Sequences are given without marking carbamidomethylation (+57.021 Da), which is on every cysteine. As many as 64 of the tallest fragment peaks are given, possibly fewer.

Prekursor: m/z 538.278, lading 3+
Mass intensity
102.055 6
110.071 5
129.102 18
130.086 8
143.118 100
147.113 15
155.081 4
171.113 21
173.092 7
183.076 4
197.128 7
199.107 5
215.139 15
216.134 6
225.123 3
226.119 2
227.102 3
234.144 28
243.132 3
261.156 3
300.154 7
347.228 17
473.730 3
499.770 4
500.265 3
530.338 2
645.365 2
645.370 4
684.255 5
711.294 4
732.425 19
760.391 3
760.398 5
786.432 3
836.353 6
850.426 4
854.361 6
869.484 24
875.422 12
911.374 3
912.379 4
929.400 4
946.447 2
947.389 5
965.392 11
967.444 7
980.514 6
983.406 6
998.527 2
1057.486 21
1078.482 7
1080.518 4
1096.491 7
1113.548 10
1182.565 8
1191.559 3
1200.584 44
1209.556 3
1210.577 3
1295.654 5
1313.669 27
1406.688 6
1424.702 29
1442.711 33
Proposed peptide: GIELSDEHGNTILSK
Match confidence: very high
PTMs: none
Chemical formula: C68H113N19O26
Calculated mass: 1611.8104 Da
Intensity explained: 72%
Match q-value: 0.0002
Observed mass: 1611.812 Da
Annotated peaks: immonium E (102.06), immonium H (110.07), y1-H2O (129.10), y1-NH3 (130.09), a2 (143.12), y1 (147.11), b2 (171.11), internal TI-H2O (197.13), internal TI (215.14), y2-H2O (216.13), internal IE-H2O (225.12), y2 (234.14), internal IE (243.13), b3 (300.15), y3 (347.23), y9(2+) (499.77), b5 (500.27), y7 (732.43), y8 (869.48), y9-H2O (980.51), y9 (998.53), y10 (1113.55), y11-H2O (1182.57), y11 (1200.58), y12-H2O (1295.65), y12 (1313.67), y13-H2O (1424.70), y13 (1442.71)

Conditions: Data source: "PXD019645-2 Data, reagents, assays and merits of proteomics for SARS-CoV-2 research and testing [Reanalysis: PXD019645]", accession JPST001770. The digesting enzyme was trypsin. Acquired on Orbitrap Fusion Lumos.